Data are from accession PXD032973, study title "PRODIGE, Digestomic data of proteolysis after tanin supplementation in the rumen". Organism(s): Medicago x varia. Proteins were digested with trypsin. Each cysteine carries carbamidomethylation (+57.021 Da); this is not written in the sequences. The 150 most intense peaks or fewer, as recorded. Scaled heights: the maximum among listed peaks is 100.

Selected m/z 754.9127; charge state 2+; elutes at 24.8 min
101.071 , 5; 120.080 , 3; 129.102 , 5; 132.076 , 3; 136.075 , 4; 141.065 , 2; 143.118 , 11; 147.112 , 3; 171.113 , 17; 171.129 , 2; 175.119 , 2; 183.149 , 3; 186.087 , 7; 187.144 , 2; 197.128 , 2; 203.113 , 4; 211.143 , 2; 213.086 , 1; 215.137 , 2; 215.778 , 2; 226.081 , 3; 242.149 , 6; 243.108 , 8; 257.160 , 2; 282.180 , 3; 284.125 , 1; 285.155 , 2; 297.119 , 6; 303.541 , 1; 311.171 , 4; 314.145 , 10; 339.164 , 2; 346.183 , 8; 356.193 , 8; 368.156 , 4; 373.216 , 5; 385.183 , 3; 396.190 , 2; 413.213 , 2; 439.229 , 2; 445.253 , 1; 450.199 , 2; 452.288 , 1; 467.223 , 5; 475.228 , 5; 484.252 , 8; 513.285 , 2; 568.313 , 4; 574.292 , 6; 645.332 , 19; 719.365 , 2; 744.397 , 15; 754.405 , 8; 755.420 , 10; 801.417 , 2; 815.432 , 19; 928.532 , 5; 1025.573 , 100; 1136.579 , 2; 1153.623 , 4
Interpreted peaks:
1025.57 y11
815.43 y9
645.33 y7
171.11 b2
744.40 y8
143.12 a2
314.15 int ANQ
356.19 b4
243.11 int NQ
346.18 y4
484.25 b5
186.09 int AN
574.29 y6
242.15 b3
475.23 y5
467.22 b5-NH3
928.53 y10
101.07 Imm-Q
1153.62 y12
568.31 y12-H2O++
282.18 int PIA
183.15 int PI-CO
175.12 y1
513.29 y11++
413.21 int VANQ
339.16 b4-NH3
285.16 int VAN
211.14 int PI
452.29 int PIAVA
Rank 1: AVANQPIAVAVEGGGR (99%)
Calculated mass: 1507.8107 Da
Bond coverage: 12 of 15
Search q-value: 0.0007